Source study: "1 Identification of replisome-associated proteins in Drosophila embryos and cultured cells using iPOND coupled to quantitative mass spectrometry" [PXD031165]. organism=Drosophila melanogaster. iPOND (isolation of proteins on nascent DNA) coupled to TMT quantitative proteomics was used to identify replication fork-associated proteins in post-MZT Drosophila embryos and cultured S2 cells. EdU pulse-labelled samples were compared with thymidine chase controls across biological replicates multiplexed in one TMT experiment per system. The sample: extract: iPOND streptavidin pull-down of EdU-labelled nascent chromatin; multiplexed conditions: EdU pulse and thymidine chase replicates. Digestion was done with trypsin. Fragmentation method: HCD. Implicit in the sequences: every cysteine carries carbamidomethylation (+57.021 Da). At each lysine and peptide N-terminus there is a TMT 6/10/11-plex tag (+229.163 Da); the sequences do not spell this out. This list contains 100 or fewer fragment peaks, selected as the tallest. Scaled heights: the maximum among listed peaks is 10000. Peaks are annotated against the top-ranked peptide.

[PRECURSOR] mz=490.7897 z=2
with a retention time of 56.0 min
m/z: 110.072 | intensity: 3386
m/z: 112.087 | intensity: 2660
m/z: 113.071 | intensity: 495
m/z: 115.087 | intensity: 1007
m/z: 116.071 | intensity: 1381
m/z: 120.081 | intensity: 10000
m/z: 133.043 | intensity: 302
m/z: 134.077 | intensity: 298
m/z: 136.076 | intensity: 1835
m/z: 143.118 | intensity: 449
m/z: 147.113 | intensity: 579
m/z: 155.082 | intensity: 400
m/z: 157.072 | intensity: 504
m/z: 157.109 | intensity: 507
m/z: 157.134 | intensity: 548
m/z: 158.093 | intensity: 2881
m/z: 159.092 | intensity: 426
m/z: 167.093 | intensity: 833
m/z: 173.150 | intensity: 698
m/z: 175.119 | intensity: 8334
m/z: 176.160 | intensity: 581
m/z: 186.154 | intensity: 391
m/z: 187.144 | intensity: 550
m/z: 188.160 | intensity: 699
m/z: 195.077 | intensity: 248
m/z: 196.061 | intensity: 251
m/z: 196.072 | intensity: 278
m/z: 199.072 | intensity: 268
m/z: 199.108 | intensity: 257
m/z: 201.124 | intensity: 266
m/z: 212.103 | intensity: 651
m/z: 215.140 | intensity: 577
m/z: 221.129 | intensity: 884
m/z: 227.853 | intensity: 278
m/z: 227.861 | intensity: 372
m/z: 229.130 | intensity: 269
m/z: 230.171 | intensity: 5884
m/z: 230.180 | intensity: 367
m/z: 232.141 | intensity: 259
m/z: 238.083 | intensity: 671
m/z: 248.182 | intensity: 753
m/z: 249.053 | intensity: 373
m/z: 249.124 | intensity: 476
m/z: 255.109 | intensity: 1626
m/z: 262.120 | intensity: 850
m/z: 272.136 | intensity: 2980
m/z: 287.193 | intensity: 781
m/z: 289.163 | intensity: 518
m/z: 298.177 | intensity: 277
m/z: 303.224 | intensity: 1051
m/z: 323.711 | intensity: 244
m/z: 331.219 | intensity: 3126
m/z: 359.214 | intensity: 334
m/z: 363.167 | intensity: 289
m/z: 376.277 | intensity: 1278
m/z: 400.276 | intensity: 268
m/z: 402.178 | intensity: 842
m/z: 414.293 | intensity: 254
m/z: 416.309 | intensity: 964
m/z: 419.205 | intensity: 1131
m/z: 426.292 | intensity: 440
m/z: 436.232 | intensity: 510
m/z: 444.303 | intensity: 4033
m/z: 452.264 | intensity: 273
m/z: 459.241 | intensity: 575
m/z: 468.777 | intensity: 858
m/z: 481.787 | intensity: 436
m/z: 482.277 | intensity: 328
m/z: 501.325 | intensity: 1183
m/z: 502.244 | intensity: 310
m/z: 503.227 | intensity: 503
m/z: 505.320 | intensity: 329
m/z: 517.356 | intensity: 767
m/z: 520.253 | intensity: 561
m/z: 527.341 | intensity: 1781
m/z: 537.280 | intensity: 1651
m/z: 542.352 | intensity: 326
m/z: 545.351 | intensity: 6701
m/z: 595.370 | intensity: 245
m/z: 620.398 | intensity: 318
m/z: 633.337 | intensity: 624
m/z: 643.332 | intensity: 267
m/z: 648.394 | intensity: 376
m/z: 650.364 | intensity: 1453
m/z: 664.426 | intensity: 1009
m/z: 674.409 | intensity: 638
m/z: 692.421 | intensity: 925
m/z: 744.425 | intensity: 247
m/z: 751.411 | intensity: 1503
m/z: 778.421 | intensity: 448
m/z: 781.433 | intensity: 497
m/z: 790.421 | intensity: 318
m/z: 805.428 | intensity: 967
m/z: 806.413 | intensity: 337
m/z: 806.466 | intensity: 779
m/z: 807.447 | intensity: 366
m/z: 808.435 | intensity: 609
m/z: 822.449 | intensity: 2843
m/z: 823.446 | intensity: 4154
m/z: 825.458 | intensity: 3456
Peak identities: [(175.119, "y1 +R"), (436.232, "y4 +GGF"), (537.280, "y5 +T"), (650.364, "y6 +L"), (331.219, "b1 +T"), (444.303, "b2 +L"), (545.351, "b3 +T"), (806.466, "b6 +GGF"), (157.109, "y1-H2O"), (158.093, "y1-NH3"), (419.205, "y4-NH3"), (520.253, "y5-NH3"), (633.337, "y6-NH3"), (426.292, "b2-H2O"), (527.341, "b3-H2O"), (303.224, "a1"), (416.309, "a2"), (517.356, "a3"), (481.787, "precursor-H2O++"), (482.277, "precursor-NH3++"), (187.144, "int. LT-CO"), (215.140, "int. LT"), (262.120, "int. GGF"), (363.167, "int. TGGF"), (112.087, "imm. R-NH3"), (120.081, "imm. F"), (230.171, "tag ion")]
Rank 1: TLTGGFR (fair)
Precursor neutral mass: 979.565 Da